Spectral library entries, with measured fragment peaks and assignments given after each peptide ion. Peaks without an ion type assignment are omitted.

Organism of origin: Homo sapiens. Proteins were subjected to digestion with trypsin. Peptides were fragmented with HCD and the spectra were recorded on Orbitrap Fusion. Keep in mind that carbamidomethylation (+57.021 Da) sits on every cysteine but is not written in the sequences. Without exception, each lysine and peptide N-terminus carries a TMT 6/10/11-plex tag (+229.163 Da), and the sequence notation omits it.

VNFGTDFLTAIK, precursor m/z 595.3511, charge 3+
120.081(46%) imm. F; 230.170(12%) cleaved tag; 329.238(4%) b1; 376.275(86%) y1; 443.281(11%) b2; 489.360(71%) y2;
560.397(38%) y3; 590.350(7%) b3; 647.371(9%) b4; 661.445(52%) y4; 748.417(8%) b5; 774.529(7%) y5;
863.446(100%) b6; 982.519(5%) a7; 1010.515(46%) b7; 1123.598(6%) b8
Confidence: 0.99